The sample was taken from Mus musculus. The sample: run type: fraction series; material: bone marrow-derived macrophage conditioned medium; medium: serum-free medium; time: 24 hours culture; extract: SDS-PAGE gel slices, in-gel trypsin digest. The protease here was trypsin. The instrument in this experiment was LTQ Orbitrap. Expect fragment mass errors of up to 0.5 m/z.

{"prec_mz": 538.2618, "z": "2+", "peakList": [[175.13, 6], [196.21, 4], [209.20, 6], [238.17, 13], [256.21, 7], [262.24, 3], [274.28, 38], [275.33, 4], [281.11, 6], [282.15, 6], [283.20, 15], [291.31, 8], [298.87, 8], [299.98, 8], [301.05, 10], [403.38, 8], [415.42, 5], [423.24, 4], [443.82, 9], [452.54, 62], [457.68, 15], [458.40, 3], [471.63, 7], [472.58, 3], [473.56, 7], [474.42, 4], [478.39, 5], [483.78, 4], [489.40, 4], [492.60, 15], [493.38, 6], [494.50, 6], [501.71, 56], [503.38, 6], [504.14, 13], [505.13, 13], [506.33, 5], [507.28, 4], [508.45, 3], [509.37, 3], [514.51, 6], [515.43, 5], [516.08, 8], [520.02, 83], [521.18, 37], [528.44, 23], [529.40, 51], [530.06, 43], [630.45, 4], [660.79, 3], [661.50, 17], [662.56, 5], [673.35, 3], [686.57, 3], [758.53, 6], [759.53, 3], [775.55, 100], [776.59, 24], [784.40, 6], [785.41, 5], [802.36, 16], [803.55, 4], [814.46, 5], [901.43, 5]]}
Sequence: [Carbamidomethyl]-DKNEEEVR [85%]
PTMs: carbamidomethylation on the N-terminus
Monoisotopic mass: 1074.4942 Da
Mass error: +13.8 ppm
Matched intensity: 45%
Cleavages seen: 6 of 7
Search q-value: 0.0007
Protein match: Cathepsin S (Ctss, O70370)
Precursor neutral mass: 1074.509 Da
Residues whose order the peaks leave open: none
Fragment annotation:
175.13 y1 +R
274.28 y2 +V
403.38 y3 +E
661.50 y5 +EE
775.55 y6 +N
452.54 y7^2+ +K
301.05 b2 +[Carbamidomethyl]-DK
415.42 b3 +N
673.35 b5 +EE
802.36 b6 +E
901.43 b7 +V
256.21 y2-H2O
514.51 y4-H2O
758.53 y6-NH3
283.20 b2-H2O
784.40 b6-H2O
529.40 precursor-H2O^2+
662.56 y5 13C
759.53 y6-NH3 13C
776.59 y6 13C
803.55 b6 13C